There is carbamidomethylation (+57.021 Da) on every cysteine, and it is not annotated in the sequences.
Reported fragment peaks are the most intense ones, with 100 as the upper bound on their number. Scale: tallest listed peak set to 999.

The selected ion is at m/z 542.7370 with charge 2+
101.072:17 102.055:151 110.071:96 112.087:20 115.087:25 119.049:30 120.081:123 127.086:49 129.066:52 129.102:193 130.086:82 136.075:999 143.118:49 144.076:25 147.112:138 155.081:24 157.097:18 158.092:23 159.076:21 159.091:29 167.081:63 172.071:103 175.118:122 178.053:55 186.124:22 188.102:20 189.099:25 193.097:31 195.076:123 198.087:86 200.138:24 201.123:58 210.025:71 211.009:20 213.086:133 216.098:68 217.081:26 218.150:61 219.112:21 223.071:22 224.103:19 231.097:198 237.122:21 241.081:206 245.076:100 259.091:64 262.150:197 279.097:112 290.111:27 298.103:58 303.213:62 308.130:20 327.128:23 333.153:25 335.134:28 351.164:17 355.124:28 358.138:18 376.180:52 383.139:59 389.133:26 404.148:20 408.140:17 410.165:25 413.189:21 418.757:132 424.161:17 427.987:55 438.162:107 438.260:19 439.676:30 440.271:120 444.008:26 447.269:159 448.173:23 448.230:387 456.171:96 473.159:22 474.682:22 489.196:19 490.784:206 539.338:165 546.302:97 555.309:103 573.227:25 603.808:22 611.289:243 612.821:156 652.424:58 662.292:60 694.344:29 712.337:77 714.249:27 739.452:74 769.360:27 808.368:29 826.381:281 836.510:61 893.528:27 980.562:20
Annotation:
m/z 175.118: y(1)+ +R
m/z 262.150: y(2)+ +S
m/z 448.230: y(3)+ +W
m/z 611.289: y(4)+ +Y
m/z 712.337: y(5)+ +T
m/z 769.360: y(6)+ +G
m/z 826.381: y(7)+ +G
m/z 259.091: b(2)+ +EE
m/z 158.092: y(1)-NH3+
m/z 376.180: y(6)-H2O++
m/z 808.368: y(7)-H2O+
m/z 241.081: b(2)-H2O+
m/z 298.103: b(3)-H2O+
m/z 355.124: b(4)-H2O+
m/z 456.171: b(5)-H2O+
m/z 102.055: a(1)+
m/z 231.097: a(2)+
m/z 159.076: int(GT)
m/z 198.087: int(GGT-H2O)
m/z 216.098: int(GGT)
m/z 112.087: immonium R-NH3
m/z 136.075: immonium Y
m/z 159.091: immonium W
Proposed sequence: EEGGTYWSR
Reliability: 99%
Modified residues: none
Molecular formula: C47H65N13O17
Calculated mass: 1083.4621 Da
Cleavages seen: 7 of 8
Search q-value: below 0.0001
Protein: Titin (Ttn, A2ASS6)
Position in protein: 17428-17436
Organism: Mus musculus
Observed mass: 1083.459 Da
Order taken from the database: none

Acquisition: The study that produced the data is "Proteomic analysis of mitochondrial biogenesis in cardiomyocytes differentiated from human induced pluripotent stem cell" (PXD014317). Species listed for the study: Homo sapiens and Mus musculus. The sample: material: heart; time: adult (90 days); extract: mitochondria-enriched protein extract. The enzyme used for digestion was trypsin. The measurements were made on Q Exactive.